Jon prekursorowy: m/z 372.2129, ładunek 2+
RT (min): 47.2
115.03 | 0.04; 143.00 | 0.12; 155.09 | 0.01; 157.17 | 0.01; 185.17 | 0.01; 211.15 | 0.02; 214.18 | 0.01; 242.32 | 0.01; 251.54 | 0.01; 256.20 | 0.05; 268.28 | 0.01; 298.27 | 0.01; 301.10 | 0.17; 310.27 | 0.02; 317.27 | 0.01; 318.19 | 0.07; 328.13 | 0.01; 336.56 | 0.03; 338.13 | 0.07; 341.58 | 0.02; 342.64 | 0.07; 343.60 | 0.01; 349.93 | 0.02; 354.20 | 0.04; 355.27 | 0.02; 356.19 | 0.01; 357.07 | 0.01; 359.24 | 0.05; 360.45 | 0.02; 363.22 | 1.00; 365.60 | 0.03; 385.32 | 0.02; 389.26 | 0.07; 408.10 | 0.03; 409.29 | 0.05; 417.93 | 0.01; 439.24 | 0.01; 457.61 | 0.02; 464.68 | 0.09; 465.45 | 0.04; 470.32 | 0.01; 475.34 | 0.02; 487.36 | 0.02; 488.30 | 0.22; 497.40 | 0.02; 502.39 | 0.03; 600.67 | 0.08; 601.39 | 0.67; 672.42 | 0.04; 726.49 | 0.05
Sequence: AAIEFGK[+8.0142]
Match confidence: confident, 99%
Calculated mass: 742.4105 Da
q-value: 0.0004
Source protein: Uncharacterized protein (NWMN_0632, A0A0H3K7D8)
Protein positions: 23-29
Neutral mass: 742.411 Da
Labelled peaks: precursor-H2O 2+ at 363.22 | y5 at 601.39 | y4 at 488.30 | y5 2+ at 301.10 | b2 at 143.00 | y3 at 359.24 | b3 at 256.20 | y6 at 672.42 | a2 at 115.03

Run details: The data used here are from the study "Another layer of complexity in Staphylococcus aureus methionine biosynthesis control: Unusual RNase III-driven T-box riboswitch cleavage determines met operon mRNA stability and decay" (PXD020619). Sample origin: Staphylococcus aureus subsp. aureus str. Newman. The digestion used trypsin. Fragmentation was carried out by CID. Fragment m/z values are accurate only to about 0.5.